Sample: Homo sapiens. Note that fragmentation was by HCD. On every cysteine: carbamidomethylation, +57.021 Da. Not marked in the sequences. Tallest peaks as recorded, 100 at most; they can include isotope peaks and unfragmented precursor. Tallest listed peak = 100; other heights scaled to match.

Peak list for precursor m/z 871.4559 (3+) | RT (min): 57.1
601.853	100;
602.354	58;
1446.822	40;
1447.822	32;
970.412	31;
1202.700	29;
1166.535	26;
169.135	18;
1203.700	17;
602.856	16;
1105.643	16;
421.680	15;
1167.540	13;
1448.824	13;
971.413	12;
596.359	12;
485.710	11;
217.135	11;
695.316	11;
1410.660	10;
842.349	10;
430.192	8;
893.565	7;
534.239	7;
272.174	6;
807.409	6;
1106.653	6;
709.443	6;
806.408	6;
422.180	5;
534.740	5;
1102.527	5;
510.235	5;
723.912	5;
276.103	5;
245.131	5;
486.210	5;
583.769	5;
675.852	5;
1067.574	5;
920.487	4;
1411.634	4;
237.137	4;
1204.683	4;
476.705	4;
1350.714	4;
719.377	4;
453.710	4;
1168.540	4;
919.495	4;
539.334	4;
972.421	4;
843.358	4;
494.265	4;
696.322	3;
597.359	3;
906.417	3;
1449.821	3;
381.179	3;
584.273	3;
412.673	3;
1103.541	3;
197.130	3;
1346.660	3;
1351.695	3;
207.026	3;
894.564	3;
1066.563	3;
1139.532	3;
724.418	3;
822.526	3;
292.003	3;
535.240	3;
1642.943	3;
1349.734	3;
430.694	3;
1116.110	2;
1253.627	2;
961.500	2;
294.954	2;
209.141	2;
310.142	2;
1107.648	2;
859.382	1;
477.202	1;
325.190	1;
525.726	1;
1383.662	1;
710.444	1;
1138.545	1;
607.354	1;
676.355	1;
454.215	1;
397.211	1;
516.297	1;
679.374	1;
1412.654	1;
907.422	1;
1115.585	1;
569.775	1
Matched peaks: [(272.174, "y2+"), (539.334, "y5+"), (596.359, "y6+"), (709.443, "y7+"), (822.526, "y8+"), (893.565, "y9+"), (1105.643, "y11+"), (1202.700, "y12+"), (601.853, "y12++"), (1446.822, "y14+"), (723.912, "y14++"), (1642.943, "y16+"), (237.137, "b2+"), (510.235, "b5+"), (695.316, "b7+"), (842.349, "b8+"), (421.680, "b8++"), (970.412, "b9+"), (485.710, "b9++"), (534.239, "b10++"), (1166.535, "b11+"), (583.769, "b11++"), (1410.660, "b13+"), (412.673, "b8-H2O++"), (906.417, "b9-CH4SO+"), (476.705, "b9-H2O++"), (525.726, "b10-NH3++"), (1346.660, "b13-CH4SO+"), (209.141, "a2+"), (1138.545, "a11+"), (169.135, "int. PV-CO"), (197.130, "int. PV"), (217.135, "int. PF-CO"), (245.131, "int. PF"), (276.103, "int. QM[Oxidation]"), (310.142, "int. PPD"), (325.190, "int. QPV"), (381.179, "int. PPDA"), (397.211, "int. PDAL"), (494.265, "int. PPDAL"), (607.354, "int. PPDALI"), (422.180, "b8++ M+1"), (486.210, "b9++ M+1"), (534.740, "b10++ M+1"), (535.240, "b10++ M+2"), (584.273, "b11++ M+1"), (597.359, "y6+ M+1"), (602.354, "y12++ M+1"), (602.856, "y12++ M+2"), (696.322, "b7+ M+1"), (710.444, "y7+ M+1"), (724.418, "y14++ M+1"), (843.358, "b8+ M+1"), (894.564, "y9+ M+1"), (907.422, "b9-CH4SO+ M+1"), (971.413, "b9+ M+1"), (972.421, "b9+ M+2"), (1106.653, "y11+ M+1"), (1107.648, "y11+ M+2"), (1167.540, "b11+ M+1"), (1168.540, "b11+ M+2"), (1203.700, "y12+ M+1"), (1447.822, "y14+ M+1"), (1448.824, "y14+ M+2"), (1449.821, "y14+ M+3")]
Candidate: HVSADGQM[Oxidation]QPVPFPPDALIGPGIPR
Certainty: 0.99
Other candidates: none in contention
Precursor mass error: +9.2 ppm | From protein: Transducin-like enhancer protein 4 (TLE4, Q04727) | Residues: 452-476 | Species: Homo sapiens | Stretches of unproven order: H1-V2, S3-D5, G6-Q7, P12-F13, P15-D16, P21-I23, P24-R25